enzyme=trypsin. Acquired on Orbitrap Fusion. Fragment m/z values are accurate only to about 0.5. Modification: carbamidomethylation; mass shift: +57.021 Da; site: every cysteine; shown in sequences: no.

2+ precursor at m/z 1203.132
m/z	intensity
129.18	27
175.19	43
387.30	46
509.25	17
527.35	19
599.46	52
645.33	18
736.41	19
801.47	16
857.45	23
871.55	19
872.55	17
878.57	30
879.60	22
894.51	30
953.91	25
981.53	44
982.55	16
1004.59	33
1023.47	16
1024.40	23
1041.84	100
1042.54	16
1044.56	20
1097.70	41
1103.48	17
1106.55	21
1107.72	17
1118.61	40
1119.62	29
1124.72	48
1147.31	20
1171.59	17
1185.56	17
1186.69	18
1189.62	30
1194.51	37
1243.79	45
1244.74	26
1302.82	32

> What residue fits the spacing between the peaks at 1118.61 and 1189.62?
The observed gap, 71.01, agrees with the residue mass of alanine (A), 71.04.

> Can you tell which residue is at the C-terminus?
The residue is arginine (R).

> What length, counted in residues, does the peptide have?
It contains 23 residues.

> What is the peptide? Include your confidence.
LVGETGGKDFVLAHSSAHPDVLR
P(correct): 99%

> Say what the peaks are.
175.19 -> y1, 387.30 -> y3, 599.46 -> y5, 736.41 -> y6, 857.45 -> b9, 894.51 -> y8, 981.53 -> y9, 982.55 -> y9 M+1, 1004.59 -> b10, 1103.48 -> b11, 1118.61 -> y10, 1119.62 -> y10 M+1, 1171.59 -> y11-H2O, 1189.62 -> y11, 1194.51 -> p-H2O++, 1302.82 -> y12

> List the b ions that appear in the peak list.
b9, b10 and b11.

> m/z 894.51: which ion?
The ion observed at m/z 894.51 is y8. It represents the last 8 residues (SAHPDVLR), charge 1+.

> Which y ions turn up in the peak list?
y1, y3, y5, y6, y8, y9, y10, y11 and y12.